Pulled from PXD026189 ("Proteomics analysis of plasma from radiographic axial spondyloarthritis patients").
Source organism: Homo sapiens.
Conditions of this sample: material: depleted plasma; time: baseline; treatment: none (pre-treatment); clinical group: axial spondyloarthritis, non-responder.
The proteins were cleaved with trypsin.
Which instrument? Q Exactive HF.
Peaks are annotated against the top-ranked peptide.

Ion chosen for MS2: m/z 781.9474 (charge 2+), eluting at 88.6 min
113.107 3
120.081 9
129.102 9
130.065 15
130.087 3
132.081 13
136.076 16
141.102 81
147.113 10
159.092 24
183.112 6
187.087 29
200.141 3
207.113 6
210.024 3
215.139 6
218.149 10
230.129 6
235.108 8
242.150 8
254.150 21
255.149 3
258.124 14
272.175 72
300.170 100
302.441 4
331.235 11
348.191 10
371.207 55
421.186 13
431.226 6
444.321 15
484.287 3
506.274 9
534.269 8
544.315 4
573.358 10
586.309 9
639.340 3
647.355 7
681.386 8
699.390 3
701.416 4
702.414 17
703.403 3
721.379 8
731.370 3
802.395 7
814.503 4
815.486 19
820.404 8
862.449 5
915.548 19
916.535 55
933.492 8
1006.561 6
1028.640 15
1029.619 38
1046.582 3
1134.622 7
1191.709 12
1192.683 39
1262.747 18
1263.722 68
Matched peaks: 147.113 -> y1, 218.149 -> y2, 331.235 -> y3, 444.321 -> y4, 573.358 -> y5, 815.486 -> y7, 916.535 -> y8, 1029.619 -> y9, 1192.683 -> y10, 1263.722 -> y11, 300.170 -> b2, 371.207 -> b3, 534.269 -> b4, 647.355 -> b5, 129.102 -> y1-H2O, 130.087 -> y1-NH3, 200.141 -> y2-H2O, 272.175 -> a2, 506.274 -> a4, 207.113 -> int. AY-CO, 215.139 -> int. LT, 230.129 -> int. WA-CO, 235.108 -> int. AY, 258.124 -> int. WA, 348.191 -> int. AYL, 421.186 -> int. WAY, 136.076 -> Y immonium, 159.092 -> W immonium
Proposed sequence: LWAYLTIQ(deam)ELLAK (98%)
Modifications: deamidation on Q8 | Molecular formula: C76H119N15O20 | Calculated monoisotopic mass: 1561.8756 Da | Precursor error: +3.0 ppm | Bond coverage: 10 of 12 | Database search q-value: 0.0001 | Source protein: Inter-alpha-trypsin inhibitor heavy chain H1 (ITIH1, P19827) | Position in protein: 565-577 | Residues the ladder does not order: L1-W2, I7-Q8